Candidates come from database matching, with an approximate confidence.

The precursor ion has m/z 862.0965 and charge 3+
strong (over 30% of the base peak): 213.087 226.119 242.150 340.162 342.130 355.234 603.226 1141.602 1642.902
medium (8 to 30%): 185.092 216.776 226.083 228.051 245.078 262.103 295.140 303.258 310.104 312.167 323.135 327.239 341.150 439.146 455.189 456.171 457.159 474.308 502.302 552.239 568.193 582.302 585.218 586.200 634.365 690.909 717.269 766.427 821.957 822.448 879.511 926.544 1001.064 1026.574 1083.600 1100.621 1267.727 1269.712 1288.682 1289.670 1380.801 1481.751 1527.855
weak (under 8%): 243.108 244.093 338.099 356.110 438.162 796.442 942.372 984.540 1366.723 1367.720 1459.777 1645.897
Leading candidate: K(+56.03)GLFPFTHVK(+56.03)IFDPQNPDENE
Estimated confidence: medium
Other candidates: (+56.03)-KGLFPFTHVK(+56.03)IFDPQNPDENE (very low)
The site of the modification is ambiguous.
Taxon: Homo sapiens
Identified fragments (top candidate): 355.234 = b3; 603.226 = y5; 340.162 = internal PQN; 1642.902 = b13; 342.130 = internal PDE; 213.087 = internal DP; 226.119 = internal PQ; 242.150 = b2; 586.200 = y5-NH3; 634.365 = b10²⁺; 245.078 = y2-NH3; 1267.727 = b10; 456.171 = internal NPDE; 821.957 = b13²⁺; 262.103 = y2; 1380.801 = b11; 766.427 = internal PFTHVK(+56.03); 1083.600 = b9; 502.302 = b4; 474.308 = a4; 1527.855 = b12; 585.218 = y5-H2O; 690.909 = b11²⁺; 582.302 = internal PFTHV; 185.092 = internal DP-CO; 717.269 = y6; 552.239 = internal PQNPD; 455.189 = internal DPQN; 327.239 = a3; 984.540 = b8; 244.093 = y2-H2O; 942.372 = y8; 243.108 = internal QN

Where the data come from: The material is from Homo sapiens. Proteolysis: trypsin. Tandem mass spectra were obtained on Q Exactive HF by means of HCD fragmentation.